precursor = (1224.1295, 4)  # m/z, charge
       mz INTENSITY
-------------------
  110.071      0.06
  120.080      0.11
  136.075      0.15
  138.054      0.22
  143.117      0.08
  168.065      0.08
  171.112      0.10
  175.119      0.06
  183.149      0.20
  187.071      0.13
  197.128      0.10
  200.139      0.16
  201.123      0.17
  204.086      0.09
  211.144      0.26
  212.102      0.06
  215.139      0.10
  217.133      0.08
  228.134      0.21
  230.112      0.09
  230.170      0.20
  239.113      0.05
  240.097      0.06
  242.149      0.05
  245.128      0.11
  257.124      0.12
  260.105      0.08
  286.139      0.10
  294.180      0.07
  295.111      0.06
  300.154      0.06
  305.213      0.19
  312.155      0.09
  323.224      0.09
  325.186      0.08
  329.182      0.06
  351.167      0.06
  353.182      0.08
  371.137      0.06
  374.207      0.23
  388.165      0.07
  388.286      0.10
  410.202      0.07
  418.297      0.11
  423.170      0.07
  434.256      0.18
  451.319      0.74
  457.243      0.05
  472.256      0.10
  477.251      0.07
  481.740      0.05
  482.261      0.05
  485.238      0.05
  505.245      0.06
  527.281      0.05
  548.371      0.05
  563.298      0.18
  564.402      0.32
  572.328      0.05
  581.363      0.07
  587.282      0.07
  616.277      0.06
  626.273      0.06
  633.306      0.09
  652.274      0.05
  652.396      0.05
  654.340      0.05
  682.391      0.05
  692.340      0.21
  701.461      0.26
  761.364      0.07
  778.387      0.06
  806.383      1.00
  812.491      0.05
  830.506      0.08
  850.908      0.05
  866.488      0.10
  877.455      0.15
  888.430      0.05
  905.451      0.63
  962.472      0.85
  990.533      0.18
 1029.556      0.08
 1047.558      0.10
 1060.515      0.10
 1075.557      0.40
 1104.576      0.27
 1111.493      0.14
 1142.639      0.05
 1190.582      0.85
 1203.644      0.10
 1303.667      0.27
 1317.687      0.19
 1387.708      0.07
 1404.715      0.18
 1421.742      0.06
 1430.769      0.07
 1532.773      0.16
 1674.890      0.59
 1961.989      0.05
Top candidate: (+304.21)-EEENVGIDITQPLYMQQLGEINITGEPFLNVNC(+57.02)EHIK(+304.21)
ID confidence: near certain
Other candidates: none
Mods: a TMTpro tag on the N-terminus, carbamidomethylation on C33 and a TMTpro tag on K37; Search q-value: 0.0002; Organism: Mus musculus; Stretches of unproven order: P12-I23, T24-E26, P27-F28
Peaks accounted for: 806.383 -> b4, 1190.582 -> b8, 962.472 -> b6, 451.319 -> y1, 905.451 -> b5, 1674.890 -> y11, 1075.557 -> b7, 564.402 -> y2, 1303.667 -> b9, 1104.576 -> y6, 701.461 -> y3, 211.144 -> int PL, 374.207 -> int PLY, 228.134 -> int IN, 692.340 -> b3, 183.149 -> int PL-CO, 1317.687 -> y8, 305.213 -> cleaved tag, 1404.715 -> b10, 990.533 -> y5, 434.256 -> b1, 563.298 -> b2, 1532.773 -> b11, 200.139 -> int IN-CO, 136.075 -> imm Y, 877.455 -> a5, 187.071 -> int GE, 257.124 -> int QQ, 120.080 -> imm F, 245.128 -> int PF, 197.128 -> int IT-H2O, 1047.558 -> a7, 171.112 -> int GI, 472.256 -> int PFLN, 215.139 -> int IT, 1203.644 -> y7, 286.139 -> int GID, 633.306 -> int PLYMQ, 230.112 -> int TQ, 260.105 -> int MQ, 143.117 -> int GI-CO, 830.506 -> y4, 217.133 -> int PF-CO, 423.170 -> int YMQ, 1430.769 -> y9, 761.364 -> int PLYMQQ, 388.165 -> int MQQ, 778.387 -> a4, 110.071 -> imm H, 212.102 -> int TQ-H2O, 329.182 -> int NIT, 300.154 -> int LGE, 505.245 -> int PLYM, 295.111 -> int YM, 1961.989 -> y14, 812.491 -> y4-H2O, 242.149 -> int QL, 888.430 -> b5-NH3

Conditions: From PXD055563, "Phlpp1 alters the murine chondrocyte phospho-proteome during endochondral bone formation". Sample source (organism): Mus musculus. The sample: material: chondrocytes; extract: total protein (unenriched); fraction: 12. Proteolysis was carried out with trypsin. The mass spectrometer used for acquisition was Orbitrap Fusion Lumos.